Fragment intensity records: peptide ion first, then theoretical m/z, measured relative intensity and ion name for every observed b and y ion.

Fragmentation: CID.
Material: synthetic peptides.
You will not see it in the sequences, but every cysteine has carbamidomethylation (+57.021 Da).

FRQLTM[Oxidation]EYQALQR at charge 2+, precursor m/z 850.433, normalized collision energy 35
303.178 4% y2
304.177 21% b2
397.205 1% b6^2
416.262 17% y3
432.235 12% b3
454.235 1% y7^2
487.299 24% y4
545.319 10% b4
578.277 8% y9^2
607.287 12% b9^2
615.357 16% y5
642.806 16% b10^2
646.367 9% b5
699.348 9% b11^2
763.377 6% b12^2
778.421 100% y6
793.403 19% b6
907.463 15% y7
922.445 45% b7
1054.499 16% y8
1085.508 13% b8
1155.546 23% y9
1213.567 22% b9
1268.630 20% y10
1284.604 15% b10
1396.689 18% y11
1397.688 38% b11
1525.747 36% b12
1552.790 2% y12

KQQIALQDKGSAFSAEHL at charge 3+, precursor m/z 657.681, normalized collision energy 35
235.124 1% y4^2
257.161 5% b2
269.161 26% y2
285.174 2% b5^2
341.716 3% b6^2
352.174 3% y6^2
385.219 5% b3
398.203 8% y3
405.745 1% b7^2
431.209 1% y8^2
463.259 3% b8^2
469.241 7% y4
498.303 15% b4
523.767 19% y10^2
527.306 10% b9^2
556.273 35% y5
569.341 20% b5
581.280 10% y11^2
599.333 16% b11^2
634.852 10% b12^2
645.310 2% y12^2
682.425 23% b6
701.852 10% y13^2
703.341 27% y6
708.386 9% b13^2
737.370 28% y14^2
751.902 4% b14^2
774.378 17% y7
787.420 18% b15^2
793.912 31% y15^2
810.483 18% b7
851.942 100% b16^2
857.942 32% y16^2
861.410 18% y8
918.432 62% y9
920.471 36% b17^2
921.971 83% y17^2
925.510 28% b8
1046.526 8% y10
1053.605 6% b9
1110.627 1% b10
1161.553 6% y11
1197.659 1% b11
1268.696 1% b12
1289.612 2% y12
1402.696 1% y13
1415.764 1% b13
1473.733 1% y14
1502.796 1% b14
1702.876 1% b16

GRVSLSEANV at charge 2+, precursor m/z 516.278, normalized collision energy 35
214.130 5% b2
232.129 22% y2
257.161 1% b5^2
303.166 11% y3
313.198 3% b3
365.198 3% b7^2
400.717 21% b8^2
432.209 6% y4
457.738 100% b9^2
487.767 1% y9^2
513.314 1% b5
519.241 1% y5
600.346 13% b6
632.325 3% y6
719.357 2% y7
729.389 34% b7
800.426 54% b8
818.425 3% y8
914.469 15% b9

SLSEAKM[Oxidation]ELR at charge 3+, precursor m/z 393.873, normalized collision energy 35
175.119 1% y1
201.123 16% b2
209.126 1% y3^2
282.644 1% y4^2
288.155 3% b3
288.203 3% y2
308.669 1% b6^2
346.692 1% y5^2
382.186 10% b7^2
382.210 10% y6^2
417.198 1% b4
417.246 1% y3
446.708 3% b8^2
446.731 3% y7^2
488.235 1% b5
490.247 100% y8^2
546.790 2% y9^2
564.281 1% y4
616.330 1% b6
692.376 1% y5
763.365 1% b7
763.413 1% y6
892.408 1% b8
892.456 1% y7

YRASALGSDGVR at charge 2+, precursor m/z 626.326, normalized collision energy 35
175.119 1% y1
274.187 1% y2
320.172 5% b2
331.209 60% y3
352.190 1% y7^2
360.195 1% b7^2
391.209 1% b3
403.711 1% b8^2
431.225 1% y9^2
446.236 1% y4
461.225 1% b9^2
466.743 1% y10^2
478.241 1% b4
489.736 1% b10^2
533.268 2% y5
539.270 1% b11^2
544.794 3% y11^2
549.278 2% b5
590.289 9% y6
662.362 4% b6
703.373 6% y7
719.383 2% b7
774.410 4% y8
806.416 2% b8
861.442 8% y9
921.442 100% b9
932.480 24% y10
978.464 5% b10
1077.532 9% b11
1088.581 1% y11

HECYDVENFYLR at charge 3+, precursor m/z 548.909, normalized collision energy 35
175.119 12% y1
214.073 1% b3^2
226.137 5% y3^2
267.109 1% b2
288.203 31% y2
295.605 2% b4^2
299.671 7% y4^2
353.118 26% b5^2
356.692 32% y5^2
402.653 71% b6^2
421.214 25% y6^2
427.139 3% b3
451.266 100% y3
467.174 73% b7^2
470.748 14% y7^2
524.195 24% b8^2
528.261 4% y8^2
590.203 10% b4
597.730 84% b9^2
598.335 72% y4
679.261 21% b10^2
705.230 81% b5
712.378 70% y5
735.803 39% b11^2
754.330 5% y11^2
804.298 64% b6
841.420 37% y6
933.341 25% b7
940.489 5% y7
1047.384 18% b8
1055.516 1% y8
1194.452 2% b9
1357.515 1% b10

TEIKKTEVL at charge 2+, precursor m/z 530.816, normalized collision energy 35
231.098 82% b2
231.170 82% y2
344.182 10% b3
351.213 2% b6^2
359.229 1% y6^2
360.213 1% y3
415.735 100% b7^2
415.771 100% y7^2
461.261 1% y4
465.269 45% b8^2
472.277 3% b4
480.292 5% y8^2
589.356 21% y5
600.372 7% b5
701.419 4% b6
717.451 39% y6
830.462 68% b7
830.535 68% y7
929.530 5% b8
959.577 1% y8

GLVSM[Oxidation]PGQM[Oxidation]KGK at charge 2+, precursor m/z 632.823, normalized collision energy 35
204.134 1% y2
270.181 2% b3
332.229 1% y3
357.213 2% b4
381.202 1% y7^2
454.720 1% y8^2
479.265 1% y4
498.236 8% y9^2
504.249 4% b5
531.260 1% b10^2
547.770 6% y10^2
559.770 1% b11^2
601.301 100% b6
604.312 2% y11^2
607.323 1% y5
658.323 1% b7
664.345 1% y6
761.397 28% y7
786.381 1% b8
908.433 3% y8
933.417 1% b9
995.465 5% y9
1061.512 2% b10
1094.533 1% y10
1118.533 2% b11

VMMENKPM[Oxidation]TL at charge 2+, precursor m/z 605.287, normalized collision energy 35
231.116 29% b2
233.150 11% y2
303.170 1% y5^2
360.191 2% y6^2
362.157 9% b3
367.172 1% b6^2
380.185 2% y3
415.699 3% b7^2
424.713 3% y7^2
477.238 30% y4
489.216 5% b8^2
490.233 78% y8^2
491.199 19% b4
539.740 33% b9^2
555.753 26% y9^2
719.376 42% y6
733.337 17% b6
830.390 10% b7
848.418 46% y7
977.425 18% b8
979.459 100% y8
1078.473 2% b9
1110.499 3% y9

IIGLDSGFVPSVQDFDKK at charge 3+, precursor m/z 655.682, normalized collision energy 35
227.175 4% b2
269.155 1% y4^2
275.208 1% y2
284.197 2% b3
326.669 1% y5^2
390.235 1% y3
390.698 1% y6^2
397.281 1% b4
440.232 1% y7^2
483.748 1% y8^2
512.308 1% b5
532.275 1% y9^2
537.303 1% y4
581.809 1% y10^2
599.340 1% b6
683.854 1% y12^2
727.370 5% y13^2
780.389 1% y6
784.883 15% y14^2
803.430 1% b8
841.425 3% y15^2
869.936 100% y16^2
879.457 1% y7
902.498 1% b9
909.967 1% b17^2
926.478 4% y17^2
966.489 1% y8
999.551 1% b10
1063.542 2% y9
1086.583 1% b11
1162.610 1% y10
1185.651 1% b12
1309.679 1% y11
1313.710 1% b13
1366.700 1% y12
1428.737 1% b14
1690.832 1% b16